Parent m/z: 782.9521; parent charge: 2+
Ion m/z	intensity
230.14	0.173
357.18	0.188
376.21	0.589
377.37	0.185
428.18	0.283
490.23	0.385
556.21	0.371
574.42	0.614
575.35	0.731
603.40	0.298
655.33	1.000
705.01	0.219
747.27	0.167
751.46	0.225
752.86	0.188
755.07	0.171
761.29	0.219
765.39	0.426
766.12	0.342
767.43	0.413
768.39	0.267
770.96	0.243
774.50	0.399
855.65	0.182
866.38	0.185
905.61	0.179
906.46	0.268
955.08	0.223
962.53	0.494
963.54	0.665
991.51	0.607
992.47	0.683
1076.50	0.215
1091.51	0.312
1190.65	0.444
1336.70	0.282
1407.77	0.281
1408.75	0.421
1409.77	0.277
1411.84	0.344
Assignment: [TMT6plex]-PYLGSEDVVK[TMT6plex] (99%)
Mods: a TMT 6/10/11-plex tag on the N-terminus and a TMT 6/10/11-plex tag on K10 | Calculated monoisotopic mass: 1563.8914 Da | Intensity explained: 29% | Bond coverage: 5 of 9 | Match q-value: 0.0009 | Taxon: Homo sapiens | Precursor neutral mass: 1563.890 Da | Order not fixed by the main ion series: P1-Y2, S5-D7
Peaks accounted for: {"y1": 376.21, "y1 13C": 377.37, "b2": 490.23, "y3": 574.42, "a3": 575.35, "b3": 603.40, "y6": 905.61, "y7": 962.53, "b7": 991.51}

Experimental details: In terms of species, the sample is from Homo sapiens. Proteins were cut into peptides with trypsin. Spectra from Orbitrap Fusion Lumos, fragmentation method CID. The fragment scans are low resolution (about ±0.5 m/z).